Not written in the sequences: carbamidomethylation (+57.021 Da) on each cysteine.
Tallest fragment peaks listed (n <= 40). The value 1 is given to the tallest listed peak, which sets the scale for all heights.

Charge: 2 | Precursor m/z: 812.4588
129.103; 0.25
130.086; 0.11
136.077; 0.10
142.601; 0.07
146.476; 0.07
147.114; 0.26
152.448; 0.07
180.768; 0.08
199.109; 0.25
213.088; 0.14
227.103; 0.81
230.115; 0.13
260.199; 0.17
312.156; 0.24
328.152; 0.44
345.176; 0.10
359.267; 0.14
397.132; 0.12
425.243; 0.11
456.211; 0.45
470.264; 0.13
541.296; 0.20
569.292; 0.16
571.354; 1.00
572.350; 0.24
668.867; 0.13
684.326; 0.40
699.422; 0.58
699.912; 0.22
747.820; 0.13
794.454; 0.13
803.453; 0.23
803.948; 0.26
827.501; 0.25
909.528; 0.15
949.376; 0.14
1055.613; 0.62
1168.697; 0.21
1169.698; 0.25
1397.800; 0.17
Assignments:
- y1, 147.114
- y2, 260.199
- y3, 359.267
- y7, 827.501
- y9, 1055.613
- y10, 1168.697
- y12, 1397.800
- b2, 227.103
- b3, 328.152
- b4, 456.211
- b5, 569.292
- b6, 684.326
- y1-H2O, 129.103
- y1-NH3, 130.086
- a2, 199.109
- a5, 541.296
- parent-H2O(2+), 803.453
- parent-NH3(2+), 803.948
- int(PD), 213.088
- int(TQ), 230.115
- int(PDV), 312.156
- int(PDVI), 425.243
- int(QLDL), 470.264
- y10 isotope, 1169.698
Candidate: PETQLDLQKPDVIK
Est. probability: 99%
Molecular formula: C72H122N18O24
Monoisotopic mass: 1622.8879 Da
Mass error: +9.3 ppm
Backbone bonds with an ion: 9 of 13
Source protein: Centrosomal protein of 85 kDa (CEP85, Q6P2H3)
Taxon: Homo sapiens

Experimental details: The biological material was derived from Homo sapiens. Which fragmentation method? HCD.